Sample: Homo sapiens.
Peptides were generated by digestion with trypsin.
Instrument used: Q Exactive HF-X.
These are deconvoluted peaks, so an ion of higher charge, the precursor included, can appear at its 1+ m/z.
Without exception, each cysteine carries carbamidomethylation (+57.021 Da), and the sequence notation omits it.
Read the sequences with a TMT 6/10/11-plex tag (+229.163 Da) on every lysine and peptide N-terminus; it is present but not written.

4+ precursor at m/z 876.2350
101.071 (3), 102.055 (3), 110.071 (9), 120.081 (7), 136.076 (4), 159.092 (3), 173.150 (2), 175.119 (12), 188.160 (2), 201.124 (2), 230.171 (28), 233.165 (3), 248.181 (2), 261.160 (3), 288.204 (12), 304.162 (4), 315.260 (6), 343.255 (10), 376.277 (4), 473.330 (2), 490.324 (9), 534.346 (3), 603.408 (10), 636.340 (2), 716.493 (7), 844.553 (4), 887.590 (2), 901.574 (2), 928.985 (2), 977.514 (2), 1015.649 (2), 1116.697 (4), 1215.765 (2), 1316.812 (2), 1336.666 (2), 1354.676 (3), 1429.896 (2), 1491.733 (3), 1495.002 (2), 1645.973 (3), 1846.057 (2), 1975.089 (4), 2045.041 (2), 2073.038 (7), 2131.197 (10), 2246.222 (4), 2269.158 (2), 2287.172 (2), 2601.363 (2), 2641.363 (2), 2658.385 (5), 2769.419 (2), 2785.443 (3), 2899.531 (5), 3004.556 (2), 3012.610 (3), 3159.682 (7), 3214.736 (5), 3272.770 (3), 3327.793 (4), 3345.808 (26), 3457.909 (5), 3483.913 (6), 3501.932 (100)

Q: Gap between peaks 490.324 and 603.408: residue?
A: A difference of 113.084 is observed; it matches leucine or isoleucine (L/I), residue mass 113.084.

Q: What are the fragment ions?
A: {"y1": 175.12, "y2": 288.20, "y5": 887.59, "y6": 1015.65, "y7": 1116.70, "y8": 1215.77, "y9": 1316.81, "y10": 1429.90, "y12": 1645.97, "y14": 1846.06, "y15": 1975.09, "y16": 2131.20, "y17": 2246.22, "y20": 2601.36, "y21": 2658.39, "y23": 2899.53, "y24": 3012.61, "y25": 3159.68, "b1": 343.26, "b2": 490.32, "b3": 603.41, "b4": 716.49, "b5": 844.55, "b6": 901.57, "b14++": 928.99, "b16": 2073.04, "b18": 2287.17, "b24": 3214.74, "b25": 3327.79, "y21-NH3": 2641.36, "y22-NH3": 2769.42, "b18-H2O": 2269.16, "a1": 315.26, "a16": 2045.04, "parent": 3501.93, "internal TV": 201.12, "internal FI-CO": 233.17, "internal FI": 261.16, "imm(Q)": 101.07, "imm(E)": 102.06, "imm(F)": 120.08, "whole tag": 230.17}

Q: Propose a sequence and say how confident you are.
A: LFILQGPEEDREAESELTVTQLKELR
Confidence: very high, 99%

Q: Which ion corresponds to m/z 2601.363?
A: Assignment for m/z 2601.363: y20, i.e. the last 20 residues (PEEDREAESELTVTQLKELR), charge 1+.